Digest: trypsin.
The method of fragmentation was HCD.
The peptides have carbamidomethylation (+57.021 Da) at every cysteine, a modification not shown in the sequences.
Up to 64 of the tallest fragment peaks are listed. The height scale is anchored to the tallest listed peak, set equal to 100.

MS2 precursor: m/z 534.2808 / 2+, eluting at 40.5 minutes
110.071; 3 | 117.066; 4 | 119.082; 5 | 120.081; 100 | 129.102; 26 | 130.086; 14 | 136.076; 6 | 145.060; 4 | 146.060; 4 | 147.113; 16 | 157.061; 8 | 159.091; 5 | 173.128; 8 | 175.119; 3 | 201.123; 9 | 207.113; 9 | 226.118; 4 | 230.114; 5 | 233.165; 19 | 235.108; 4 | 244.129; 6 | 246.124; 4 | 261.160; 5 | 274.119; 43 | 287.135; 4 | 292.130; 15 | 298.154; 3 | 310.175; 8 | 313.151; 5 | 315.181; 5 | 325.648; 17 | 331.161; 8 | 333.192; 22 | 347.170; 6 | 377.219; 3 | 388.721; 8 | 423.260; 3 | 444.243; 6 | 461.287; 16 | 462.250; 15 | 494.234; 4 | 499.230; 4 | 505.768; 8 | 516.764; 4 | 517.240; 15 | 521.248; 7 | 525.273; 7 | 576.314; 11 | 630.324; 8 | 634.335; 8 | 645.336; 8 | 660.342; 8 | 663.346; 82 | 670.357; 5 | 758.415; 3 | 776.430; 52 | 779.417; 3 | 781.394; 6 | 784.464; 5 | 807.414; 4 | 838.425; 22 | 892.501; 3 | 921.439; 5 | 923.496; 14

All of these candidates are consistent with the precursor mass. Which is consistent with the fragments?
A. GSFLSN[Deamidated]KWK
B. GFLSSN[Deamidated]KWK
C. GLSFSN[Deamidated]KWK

A - GSFLSN[Deamidated]KWK.

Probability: 99%
Explained peaks: 117.066 a2; 120.081 imm. F; 129.102 y1-H2O; 130.086 y1-NH3; 145.060 b2; 147.113 y1; 159.091 imm. W; 173.128 int(LS-CO); 201.123 int(LS); 207.113 int(SF-CO); 233.165 int(FL-CO); 235.108 int(SF); 244.129 int(N[Deamidated]K); 261.160 int(FL); 274.119 b3-H2O; 292.130 b3; 313.151 int(SN[Deamidated]K-H2O); 315.181 y2-H2O; 331.161 int(SN[Deamidated]K); 333.192 y2; 388.721 y6++; 444.243 int(LSN[Deamidated]K); 461.287 y3; 462.250 y7++; 505.768 y8++; 517.240 int(SN[Deamidated]KW); 525.273 prec-H2O++; 576.314 y4; 645.336 y5-H2O; 663.346 y5; 758.415 y6-H2O; 776.430 y6; 921.439 b8; 923.496 y7